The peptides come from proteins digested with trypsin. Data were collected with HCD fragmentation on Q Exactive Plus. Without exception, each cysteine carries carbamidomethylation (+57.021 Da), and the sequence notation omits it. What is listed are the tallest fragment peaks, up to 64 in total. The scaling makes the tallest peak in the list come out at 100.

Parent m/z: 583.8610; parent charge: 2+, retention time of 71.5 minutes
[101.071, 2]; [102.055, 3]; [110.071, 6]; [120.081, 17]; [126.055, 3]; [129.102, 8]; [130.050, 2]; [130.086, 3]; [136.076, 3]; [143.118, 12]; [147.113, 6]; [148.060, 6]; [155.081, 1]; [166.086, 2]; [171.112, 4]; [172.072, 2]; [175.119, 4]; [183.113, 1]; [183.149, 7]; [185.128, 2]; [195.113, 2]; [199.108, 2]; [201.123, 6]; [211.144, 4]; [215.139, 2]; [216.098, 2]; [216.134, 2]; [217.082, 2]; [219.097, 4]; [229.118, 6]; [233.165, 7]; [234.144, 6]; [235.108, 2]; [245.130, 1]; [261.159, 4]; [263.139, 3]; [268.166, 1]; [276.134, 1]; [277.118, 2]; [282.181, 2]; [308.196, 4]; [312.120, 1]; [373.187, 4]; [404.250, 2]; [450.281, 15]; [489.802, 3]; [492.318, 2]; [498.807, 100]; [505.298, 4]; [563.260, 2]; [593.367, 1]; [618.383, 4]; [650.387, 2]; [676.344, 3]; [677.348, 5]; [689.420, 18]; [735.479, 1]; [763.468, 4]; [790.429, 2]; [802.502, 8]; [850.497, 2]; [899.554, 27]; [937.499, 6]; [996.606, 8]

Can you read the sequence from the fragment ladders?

The precursor m/z of 583.8610 at charge 2+ translates to a neutral mass of 1165.707 Da.

y-ion series, C-terminus onward, starting at 19.018 (water plus a proton):
y1 147.113: +128.095 = K
y2 234.144: +87.031 = S
y4 404.250: +170.106 = a gap that may be A + V, or G + L/I (this step gives no order)
y5 505.298: +101.048 = T
y6 618.383: +113.085 = L/I
y7 689.420: +71.037 = A
y8 802.502: +113.082 = L/I
y9 899.554: +97.052 = P
y10 996.606: +97.052 = P
Remaining mass between the last y ion and MH+: 170.11 = a gap that may be A + V, or G + L/I (this step gives no order)

We read the b series from the N-terminus, starting from a proton (1.007):
b2 171.112: +170.105 = a gap that may be A + V, or G + L/I (this step gives no order)
b3 268.166: +97.054 = P
b 763.468: +495.302 = a stretch that the mass alone does not identify

What the steps support is [gap 170.105]PPLALT[gap 170.106]SK; they leave the rest open. L stands for leucine or isoleucine, which have the same mass.

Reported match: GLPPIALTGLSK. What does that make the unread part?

GL accounts for the 170.105 gap (calc. 170.106).
GL accounts for the 170.106 gap (calc. 170.106).
Whole peptide: calculated 1165.707 Da, measured 1165.707.

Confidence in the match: almost certain
Matched peaks:
147.113 → y1
234.144 → y2
404.250 → y4
505.298 → y5
618.383 → y6
689.420 → y7
802.502 → y8
899.554 → y9
450.281 → y9^2
996.606 → y10
498.807 → y10^2
171.112 → b2
268.166 → b3
763.468 → b8
129.102 → y1-18
130.086 → y1-17
216.134 → y2-18
489.802 → y10-18^2
143.118 → a2
735.479 → a8
183.113 → internal-LS-18
183.149 → internal-LP-28
185.128 → internal-IA
195.113 → internal-PP
201.123 → internal-LS
211.144 → internal-LP
215.139 → internal-LT
282.181 → internal-PIA
308.196 → internal-LPP
492.318 → internal-PPIAL
593.367 → internal-PPIALT